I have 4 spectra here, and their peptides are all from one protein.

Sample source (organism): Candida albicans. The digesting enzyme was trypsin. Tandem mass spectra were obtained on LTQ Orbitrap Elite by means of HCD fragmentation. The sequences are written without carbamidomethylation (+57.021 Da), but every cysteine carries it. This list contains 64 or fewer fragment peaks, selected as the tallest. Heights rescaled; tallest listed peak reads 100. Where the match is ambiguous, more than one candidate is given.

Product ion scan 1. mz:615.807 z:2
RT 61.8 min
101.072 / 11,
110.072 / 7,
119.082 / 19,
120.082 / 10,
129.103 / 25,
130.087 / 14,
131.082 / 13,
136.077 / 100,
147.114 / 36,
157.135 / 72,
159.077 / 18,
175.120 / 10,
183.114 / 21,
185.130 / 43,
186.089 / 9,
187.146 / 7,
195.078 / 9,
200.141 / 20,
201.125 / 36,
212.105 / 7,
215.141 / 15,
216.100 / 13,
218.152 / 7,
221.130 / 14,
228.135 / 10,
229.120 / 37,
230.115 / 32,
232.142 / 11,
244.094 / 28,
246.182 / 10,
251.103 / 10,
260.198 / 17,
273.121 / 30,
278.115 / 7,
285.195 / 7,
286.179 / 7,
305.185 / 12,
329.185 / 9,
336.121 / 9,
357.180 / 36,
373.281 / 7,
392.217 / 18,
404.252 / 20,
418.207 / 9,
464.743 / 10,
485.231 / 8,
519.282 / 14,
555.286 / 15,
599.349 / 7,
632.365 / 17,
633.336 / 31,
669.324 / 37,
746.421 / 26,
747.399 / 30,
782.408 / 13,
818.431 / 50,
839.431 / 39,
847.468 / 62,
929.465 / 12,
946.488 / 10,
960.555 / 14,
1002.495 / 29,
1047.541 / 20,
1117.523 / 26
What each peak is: 147.114: y1 | 218.152: y2 | 305.185: y3 | 392.217: y4 | 555.286: y5 | 669.324: y6 | 782.408: y7 | 839.431: y8 | 1002.495: y9 | 1117.523: y10 | 229.120: b2 | 129.103: y1-H2O | 130.087: y1-NH3 | 200.141: y2-H2O | 201.125: a2 | 336.121: internal-DYG | 136.077: Imm-Y
What it could be:
1) IDYGINYSSAK	0.99
Apparently also in the isolation window: ALTQADIDSAVK, 2+, precursor 616.33. Ions: 185.130: b2 | 246.182: y2 | 286.179: b3 | 404.252: y4 | 519.282: y5 | 632.365: y6 | 818.431: y8 | 946.488: y9 | 1047.541: y10

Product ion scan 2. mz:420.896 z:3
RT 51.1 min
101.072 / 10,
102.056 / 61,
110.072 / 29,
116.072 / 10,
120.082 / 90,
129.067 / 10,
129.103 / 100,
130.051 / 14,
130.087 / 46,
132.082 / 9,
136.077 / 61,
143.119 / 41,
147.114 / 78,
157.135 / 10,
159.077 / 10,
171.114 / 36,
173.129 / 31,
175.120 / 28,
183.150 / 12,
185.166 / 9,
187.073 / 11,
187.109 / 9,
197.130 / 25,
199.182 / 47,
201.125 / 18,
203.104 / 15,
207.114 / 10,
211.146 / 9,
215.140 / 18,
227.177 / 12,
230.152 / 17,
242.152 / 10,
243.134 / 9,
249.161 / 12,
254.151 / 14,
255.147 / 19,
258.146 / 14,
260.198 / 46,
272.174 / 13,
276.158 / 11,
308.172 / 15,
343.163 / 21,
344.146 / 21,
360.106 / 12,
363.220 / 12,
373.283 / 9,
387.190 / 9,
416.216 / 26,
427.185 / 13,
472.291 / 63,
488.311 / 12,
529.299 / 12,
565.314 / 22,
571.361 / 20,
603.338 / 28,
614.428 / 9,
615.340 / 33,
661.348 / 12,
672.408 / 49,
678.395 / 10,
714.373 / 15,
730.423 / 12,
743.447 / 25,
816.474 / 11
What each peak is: 147.114: y1 | 260.198: y2 | 373.283: y3 | 488.311: y4 | 603.338: y5 | 230.152: b2 | 416.216: b4 | 529.299: b5 | 387.190: b7^2+ | 129.103: y1-H2O | 130.087: y1-NH3 | 714.373: y6-H2O | 102.056: Imm-E
What it could be:
1) TKGELEDDIIK	0.99

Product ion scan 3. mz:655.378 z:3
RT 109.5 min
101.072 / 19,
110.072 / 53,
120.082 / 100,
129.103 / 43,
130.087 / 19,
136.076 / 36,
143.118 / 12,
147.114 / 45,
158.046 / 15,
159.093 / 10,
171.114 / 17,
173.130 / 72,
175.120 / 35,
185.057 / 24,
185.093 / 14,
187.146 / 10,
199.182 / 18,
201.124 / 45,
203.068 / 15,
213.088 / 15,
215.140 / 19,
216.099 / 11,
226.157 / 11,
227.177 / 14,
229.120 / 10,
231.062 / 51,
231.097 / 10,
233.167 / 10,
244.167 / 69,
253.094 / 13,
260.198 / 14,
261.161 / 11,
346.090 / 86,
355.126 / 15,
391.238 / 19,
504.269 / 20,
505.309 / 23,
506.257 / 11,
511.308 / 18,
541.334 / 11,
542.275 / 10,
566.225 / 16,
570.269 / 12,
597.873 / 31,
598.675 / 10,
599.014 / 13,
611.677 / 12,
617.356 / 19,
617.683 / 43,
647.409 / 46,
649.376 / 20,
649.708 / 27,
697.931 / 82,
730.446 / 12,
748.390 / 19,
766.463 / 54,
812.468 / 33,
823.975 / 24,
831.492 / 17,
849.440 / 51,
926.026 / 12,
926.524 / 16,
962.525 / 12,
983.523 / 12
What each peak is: 175.120: y1 | 812.468: y8 | 541.334: y10^2+ | 597.873: y11^2+ | 647.409: y12^2+ | 697.931: y13^2+ | 766.463: y14^2+ | 823.975: y15^2+ | 598.675: y16^3+ | 926.026: y17^2+ | 617.683: y17^3+ | 171.114: b2 | 570.269: b5 | 143.118: a2 | 542.275: a5 | 649.376: precursor-H2O^3+ | 649.708: precursor-NH3^3+ | 110.072: Imm-H | 120.082: Imm-F | 599.014: y16^3+ M+1 | 926.524: y17^2+ M+1
What it could be:
1) LGFDHTVILRPGALLGER	0.99

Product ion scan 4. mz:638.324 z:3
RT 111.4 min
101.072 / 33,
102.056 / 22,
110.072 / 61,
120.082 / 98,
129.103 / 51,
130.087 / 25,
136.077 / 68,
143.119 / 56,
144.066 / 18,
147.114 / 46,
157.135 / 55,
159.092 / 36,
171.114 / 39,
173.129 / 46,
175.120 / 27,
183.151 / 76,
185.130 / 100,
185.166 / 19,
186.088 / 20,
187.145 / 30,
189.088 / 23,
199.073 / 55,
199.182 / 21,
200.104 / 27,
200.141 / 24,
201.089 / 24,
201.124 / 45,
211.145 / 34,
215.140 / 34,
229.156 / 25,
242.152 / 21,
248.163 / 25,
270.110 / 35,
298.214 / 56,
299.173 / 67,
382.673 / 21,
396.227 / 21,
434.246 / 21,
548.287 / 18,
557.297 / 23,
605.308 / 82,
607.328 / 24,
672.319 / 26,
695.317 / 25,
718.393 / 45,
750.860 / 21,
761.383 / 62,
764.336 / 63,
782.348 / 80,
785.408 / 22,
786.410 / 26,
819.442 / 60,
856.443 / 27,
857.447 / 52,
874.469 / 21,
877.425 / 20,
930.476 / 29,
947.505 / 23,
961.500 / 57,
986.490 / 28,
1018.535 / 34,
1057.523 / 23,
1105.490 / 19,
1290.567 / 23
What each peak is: 147.114: y1 | 248.163: y2 | 434.246: y3 | 548.287: y4 | 605.308: y5 | 718.393: y6 | 819.442: y7 | 947.505: y8 | 1018.535: y9 | 695.317: b7 | 782.348: b8 | 129.103: y1-H2O | 130.087: y1-NH3 | 930.476: y8-NH3 | 199.073: b2-H2O | 764.336: b8-H2O | 382.673: b8-H2O^2+ | 877.425: b9-H2O | 102.056: a1 | 189.088: a2 | 101.072: Imm-Q | 110.072: Imm-H | 159.092: Imm-W
What it could be:
1) ESHGLGNSIAQTIGNWTK	0.99

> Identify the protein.
Protein FMP52, mitochondrial (FMP52, Q5AP65).

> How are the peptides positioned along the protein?
IDYGINYSSAK (91-101), TKGELEDDIIK (130-140), LGFDHTVILRPGALLGER (141-158), ESHGLGNSIAQTIGNWTK (160-177).

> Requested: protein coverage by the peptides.
Residue count: 58 covered of 229 total (25%).